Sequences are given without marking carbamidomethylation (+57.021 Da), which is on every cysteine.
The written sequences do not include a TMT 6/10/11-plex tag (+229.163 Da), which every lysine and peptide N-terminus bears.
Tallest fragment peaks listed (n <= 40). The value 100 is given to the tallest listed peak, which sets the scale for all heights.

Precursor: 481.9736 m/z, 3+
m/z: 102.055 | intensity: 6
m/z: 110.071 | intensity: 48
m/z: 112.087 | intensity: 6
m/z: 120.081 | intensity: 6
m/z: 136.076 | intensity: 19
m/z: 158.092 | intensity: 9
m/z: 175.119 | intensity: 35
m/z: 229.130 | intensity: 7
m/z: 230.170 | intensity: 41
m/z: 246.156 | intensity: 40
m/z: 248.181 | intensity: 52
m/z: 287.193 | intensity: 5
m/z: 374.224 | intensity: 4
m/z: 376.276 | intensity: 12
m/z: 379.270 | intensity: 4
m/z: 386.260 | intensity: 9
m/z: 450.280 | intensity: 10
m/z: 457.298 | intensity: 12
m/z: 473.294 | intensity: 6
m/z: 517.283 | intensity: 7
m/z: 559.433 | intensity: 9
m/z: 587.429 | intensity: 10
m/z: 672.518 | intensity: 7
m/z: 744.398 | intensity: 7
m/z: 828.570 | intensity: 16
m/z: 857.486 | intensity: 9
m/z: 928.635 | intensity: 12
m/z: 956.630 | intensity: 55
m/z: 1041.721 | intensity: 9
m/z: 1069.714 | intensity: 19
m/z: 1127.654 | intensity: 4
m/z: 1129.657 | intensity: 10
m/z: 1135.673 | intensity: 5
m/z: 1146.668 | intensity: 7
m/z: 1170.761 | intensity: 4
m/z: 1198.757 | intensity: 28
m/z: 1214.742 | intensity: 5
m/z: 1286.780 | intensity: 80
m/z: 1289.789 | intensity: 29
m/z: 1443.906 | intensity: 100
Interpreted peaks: {"y1": 175.119, "y2": 246.156, "y7": 744.398, "y8": 857.486, "b1": 587.429, "b3 2+": 379.270, "b4": 828.570, "b5": 956.630, "b6": 1069.714, "b7": 1198.757, "y1-NH3": 158.092, "y2-NH3": 229.130, "a1": 559.433, "a2": 672.518, "a5": 928.635, "a6": 1041.721, "a7": 1170.761, "precursor": 1443.906, "imm. E": 102.055, "imm. R-NH3": 112.087, "tag ion": 230.170}
Candidate peptides:
1) KLGAQLEAR 0.99
PTMs: only the fixed ones | Theoretical neutral mass: 1442.8975 Da | Explained intensity: 57% | Cleavages seen: 8 of 8 | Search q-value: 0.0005 | Protein match: Guanylate-binding protein 2 (GBP2, P32456) | Position in protein: 381-389 | Taxon: Homo sapiens | Precursor neutral mass: 1442.899 Da | Order not fixed by the main ion series: none

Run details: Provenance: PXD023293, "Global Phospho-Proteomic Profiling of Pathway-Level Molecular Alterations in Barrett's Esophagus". The sample is from Homo sapiens. Pilot study mapping proteome and phosphoproteome changes in Barrett's esophagus lesions versus paired adjacent normal squamous tissue and biopsies from non-Barrett's patients. Two cohorts of ten biopsies each (discovery, deeply fractionated; validation, shallow) were TMT-multiplexed, with phosphopeptide enrichment. The digesting enzyme was trypsin. The instrument used was Q Exactive HF-X. Fragments with a clear isotope pattern were recalculated as singly charged ions.